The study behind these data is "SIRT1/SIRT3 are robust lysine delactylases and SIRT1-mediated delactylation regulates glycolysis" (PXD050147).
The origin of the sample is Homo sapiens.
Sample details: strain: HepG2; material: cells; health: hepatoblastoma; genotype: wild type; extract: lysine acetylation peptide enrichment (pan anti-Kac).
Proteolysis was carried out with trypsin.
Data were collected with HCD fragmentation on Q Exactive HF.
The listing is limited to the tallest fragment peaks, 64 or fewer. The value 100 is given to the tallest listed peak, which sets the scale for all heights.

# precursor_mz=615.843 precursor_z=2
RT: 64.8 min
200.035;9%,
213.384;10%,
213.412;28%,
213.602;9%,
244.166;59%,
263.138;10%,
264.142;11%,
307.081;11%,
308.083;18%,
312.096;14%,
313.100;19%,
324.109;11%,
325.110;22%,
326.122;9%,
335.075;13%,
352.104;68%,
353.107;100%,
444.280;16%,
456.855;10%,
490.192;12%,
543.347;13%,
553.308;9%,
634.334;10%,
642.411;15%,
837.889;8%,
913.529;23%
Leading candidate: M[Oxidation]K[Acetyl]GDVVVSLPK [strong]
Modified residues: oxidation on M1 and acetylation on K2 | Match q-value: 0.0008 | From protein: Neuroblast differentiation-associated protein AHNAK (AHNAK, Q09666) | Position in protein: 3685-3695 | Species: Homo sapiens
Fragment matches: y2 at 244.166 | y9 at 913.529 | y4 at 444.280 | y6 at 642.411 | y5 at 543.347 | b4 at 490.192